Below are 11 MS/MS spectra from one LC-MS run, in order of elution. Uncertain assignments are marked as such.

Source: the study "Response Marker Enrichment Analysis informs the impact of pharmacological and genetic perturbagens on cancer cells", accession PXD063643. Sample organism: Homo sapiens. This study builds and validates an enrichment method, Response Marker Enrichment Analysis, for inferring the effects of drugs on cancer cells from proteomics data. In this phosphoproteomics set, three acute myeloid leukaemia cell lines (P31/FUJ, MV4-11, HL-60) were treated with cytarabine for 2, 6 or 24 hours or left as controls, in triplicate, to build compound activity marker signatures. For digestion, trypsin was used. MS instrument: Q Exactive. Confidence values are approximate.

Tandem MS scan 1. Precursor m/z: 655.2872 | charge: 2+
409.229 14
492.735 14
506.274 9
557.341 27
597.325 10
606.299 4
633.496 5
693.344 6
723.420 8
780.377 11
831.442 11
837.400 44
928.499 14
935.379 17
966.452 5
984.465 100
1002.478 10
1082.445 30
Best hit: NIFGSSQS(+79.97)PHR
Confidence: likely
Competing matches: NIFGSS(+79.97)QSPHR (unlikely)
Localization is not certain.
Protein: Ras-related protein Rab-44 (RAB44, Q7Z6P3)
Annotation (first sequence): {"984.465": "y9-H3PO4", "837.400": "y8-H3PO4", "1082.445": "y9", "935.379": "y8", "409.229": "y3", "492.735": "y9-H3PO4^2", "780.377": "y7-H3PO4", "693.344": "y6-H3PO4", "606.299": "b6"}

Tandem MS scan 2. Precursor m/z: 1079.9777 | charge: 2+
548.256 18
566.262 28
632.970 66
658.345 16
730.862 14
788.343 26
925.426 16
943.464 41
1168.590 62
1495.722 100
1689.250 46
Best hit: EGAAS(+79.97)PAPETPQPTSPETSPK
Confidence: possible
Annotation: {"1495.722": "y14", "1168.590": "y11", "943.464": "y9", "566.262": "b7-H3PO4", "658.345": "y6"}

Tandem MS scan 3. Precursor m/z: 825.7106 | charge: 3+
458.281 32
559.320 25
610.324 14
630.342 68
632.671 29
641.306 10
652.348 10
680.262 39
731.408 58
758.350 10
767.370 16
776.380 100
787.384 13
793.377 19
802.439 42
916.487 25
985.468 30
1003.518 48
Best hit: (-17.03)-QKEAGLS(+79.97)QSHDDLSNATATPSVR
Confidence: possible
Competing matches: (-17.03)-QKEAGLSQS(+79.97)HDDLSNATATPSVR (possible)
Localization is not certain.
Protein: Phospholipid transfer protein C2CD2L (C2CD2L, O14523)
Annotation (first sequence): {"731.408": "y7", "1003.518": "y10", "802.439": "y8", "680.262": "b12^2", "458.281": "y4", "916.487": "y9", "559.320": "y5", "610.324": "b6"}

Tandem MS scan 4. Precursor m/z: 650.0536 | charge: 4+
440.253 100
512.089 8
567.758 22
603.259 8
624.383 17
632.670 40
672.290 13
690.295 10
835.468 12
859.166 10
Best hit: ASPGHS(+79.97)PHYFAASSPTSPNALPPAR
Confidence: unlikely
Competing matches: AS(+79.97)PGHSPHYFAASSPTSPNALPPAR (unlikely)
Localization is not certain.
Annotation (first sequence): {"440.253": "y4", "567.758": "b11-H3PO4^2", "624.383": "y6", "835.468": "y8"}

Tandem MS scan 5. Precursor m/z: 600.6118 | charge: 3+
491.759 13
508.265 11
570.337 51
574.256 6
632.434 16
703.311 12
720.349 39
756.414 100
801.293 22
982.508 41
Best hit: QRPGS(+79.97)PDPEWGLQPR
Confidence: probable
Protein: Transmembrane protein C16orf54 (C16orf54, Q6UWD8)
Order not shown by the fragments: Q1-D7, P8-E9, G11-R15
Annotation: {"756.414": "y6", "570.337": "y5", "982.508": "y8", "720.349": "b7-H3PO4", "801.293": "b7-NH3", "491.759": "y8^2", "508.265": "b5-H3PO4"}

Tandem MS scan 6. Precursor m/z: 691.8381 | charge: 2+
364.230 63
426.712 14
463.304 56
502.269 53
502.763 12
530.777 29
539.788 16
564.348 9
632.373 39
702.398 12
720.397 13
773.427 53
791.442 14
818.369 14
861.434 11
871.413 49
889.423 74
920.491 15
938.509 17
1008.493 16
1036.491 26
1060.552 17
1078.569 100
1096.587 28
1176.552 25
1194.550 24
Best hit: LIHVTS(+79.97)SAFTGLG
Confidence: likely
Competing matches: LIHVTSS(+79.97)AFTGLG (unlikely)
Localization is not certain.
Protein: Unconventional myosin-XIX (MYO19, Q96H55)
Annotation (first sequence): {"889.423": "b8", "364.230": "b3", "463.304": "b4", "871.413": "b8-H2O", "1096.587": "b11-H3PO4", "1036.491": "b9", "1176.552": "b11-H2O", "1194.550": "b11", "938.509": "b9-H3PO4", "1008.493": "a9", "791.442": "b8-H3PO4", "818.369": "b7", "720.397": "b7-H3PO4", "564.348": "b5"}

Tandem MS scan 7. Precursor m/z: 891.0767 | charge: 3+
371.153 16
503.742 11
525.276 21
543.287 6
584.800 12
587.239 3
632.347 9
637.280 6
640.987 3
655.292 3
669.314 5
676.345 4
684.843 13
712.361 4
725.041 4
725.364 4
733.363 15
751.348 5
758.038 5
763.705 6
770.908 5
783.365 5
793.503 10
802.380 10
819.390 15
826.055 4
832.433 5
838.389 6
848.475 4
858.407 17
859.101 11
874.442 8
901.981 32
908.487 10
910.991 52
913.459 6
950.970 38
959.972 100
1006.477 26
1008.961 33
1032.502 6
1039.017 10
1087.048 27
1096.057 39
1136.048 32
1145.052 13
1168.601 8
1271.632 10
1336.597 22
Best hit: GLNPDGTPALSTLGGFS(+79.97)PASKPSS(+79.97)PR
Confidence: possible
Competing matches: GLNPDGTPALSTLGGFS(+79.97)PASKPS(+79.97)SPR (unlikely); GLNPDGTPALSTLGGFS(+79.97)PAS(+79.97)KPSSPR (unlikely)
Localization is not certain.
Protein: Cyclin-L1 (CCNL1, Q9UK58)
Annotation (first sequence): {"959.972": "y19-H3PO4^2", "1008.961": "y19^2", "1006.477": "y9", "1336.597": "y13-H3PO4", "525.276": "y5-H3PO4", "858.407": "precursor-H3PO4^3", "819.390": "y16-H3PO4^2", "1145.052": "y23-H3PO4^2", "503.742": "y9^2", "1039.017": "y21-H3PO4^2", "908.487": "y9-H3PO4", "838.389": "y7", "751.348": "y6", "655.292": "b7", "587.239": "y10^2"}

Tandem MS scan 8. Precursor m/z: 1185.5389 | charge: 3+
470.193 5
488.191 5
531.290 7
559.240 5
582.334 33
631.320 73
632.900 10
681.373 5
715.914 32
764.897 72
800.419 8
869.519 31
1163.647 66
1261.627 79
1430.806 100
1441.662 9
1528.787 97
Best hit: SGEVDATSDQEES(+79.97)VAWALAPAVPQS(+79.97)PLKNELR
Confidence: unlikely
Competing matches: SGEVDATS(+79.97)DQEESVAWALAPAVPQS(+79.97)PLKNELR (unlikely); SGEVDAT(+79.97)SDQEESVAWALAPAVPQS(+79.97)PLKNELR (unlikely); S(+79.97)GEVDATSDQEESVAWALAPAVPQS(+79.97)PLKNELR (unlikely)
Localization is not certain.
Annotation (first sequence): {"1430.806": "y13-H3PO4", "1528.787": "y13", "1261.627": "y10", "631.320": "y10^2", "764.897": "y13^2", "1163.647": "y10-H3PO4", "582.334": "y10-H3PO4^2", "715.914": "y13-H3PO4^2", "869.519": "y7", "800.419": "y14^2", "531.290": "y4", "470.193": "b5-H2O", "488.191": "b5", "559.240": "b6"}

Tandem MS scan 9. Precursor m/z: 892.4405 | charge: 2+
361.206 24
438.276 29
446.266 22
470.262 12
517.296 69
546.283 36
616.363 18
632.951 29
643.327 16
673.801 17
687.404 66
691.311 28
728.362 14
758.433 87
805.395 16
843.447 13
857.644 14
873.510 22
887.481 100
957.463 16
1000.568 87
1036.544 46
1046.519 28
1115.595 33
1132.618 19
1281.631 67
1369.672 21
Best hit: VLSTS(+79.97)TDLEAAVADALK
Confidence: possible
Competing matches: VLST(+79.97)STDLEAAVADALK (unlikely); VLS(+79.97)TSTDLEAAVADALK (unlikely); VLSTST(+79.97)DLEAAVADALK (unlikely)
Localization is not certain.
Protein: CLIP-associating protein 1 (CLASP1, Q7Z460)
Annotation (first sequence): {"887.481": "y9", "758.433": "y8", "1000.568": "y10", "517.296": "y5", "687.404": "y7", "1115.595": "y11", "446.266": "y4", "616.363": "y6", "643.327": "y13-H3PO4^2", "843.447": "precursor-H3PO4^2", "470.262": "b5-H3PO4"}

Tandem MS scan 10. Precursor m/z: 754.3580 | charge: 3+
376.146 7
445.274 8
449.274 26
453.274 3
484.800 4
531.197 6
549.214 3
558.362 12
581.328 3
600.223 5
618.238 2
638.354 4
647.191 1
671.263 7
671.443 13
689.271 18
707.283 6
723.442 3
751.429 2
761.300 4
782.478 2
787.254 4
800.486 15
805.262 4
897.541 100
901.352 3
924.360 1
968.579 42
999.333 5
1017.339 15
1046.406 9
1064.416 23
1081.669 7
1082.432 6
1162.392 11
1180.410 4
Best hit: AS(+79.97)TFC(+57.02)GTPDYIAPEILQGLK
Confidence: possible
Competing matches: AST(+79.97)FC(+57.02)GTPDYIAPEILQGLK (possible)
Localization is not certain.
Protein: Protein kinase C delta type (PRKCD, Q05655)
Annotation (first sequence): {"897.541": "y8", "968.579": "y9", "449.274": "y8^2", "800.486": "y7", "1017.339": "b9", "671.443": "y6", "558.362": "y5", "1162.392": "b10-H2O", "445.274": "y4", "1081.669": "y10", "707.283": "b7-H3PO4", "1082.432": "b10-H3PO4", "999.333": "b9-H2O", "787.254": "b7-H2O", "484.800": "y9^2", "1180.410": "b10", "638.354": "internal PEILQG", "805.262": "b7", "581.328": "internal PEILQ", "453.274": "internal PEIL", "549.214": "b5-H3PO4", "782.478": "y7-H2O", "647.191": "b5"}

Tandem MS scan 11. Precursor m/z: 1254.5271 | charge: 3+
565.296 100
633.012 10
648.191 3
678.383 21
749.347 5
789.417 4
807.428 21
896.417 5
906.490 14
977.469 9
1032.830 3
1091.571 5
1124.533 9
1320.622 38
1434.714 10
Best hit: VEKDYNDLFDGDDMS(+79.97)NAGDFLNDNAVEIPSFSK
Confidence: probable
Protein: WD repeat and HMG-box DNA-binding protein 1 (WDHD1, O75717)
Order not shown by the fragments: V1-N6, D7-L8, D10-L21, N22-D23, N24-A25, P29-K33
Annotation: {"565.296": "y5", "1320.622": "y12", "678.383": "y6", "807.428": "y7", "906.490": "y8", "1124.533": "b9", "977.469": "b8", "749.347": "b6", "1091.571": "y10", "789.417": "y7-H2O"}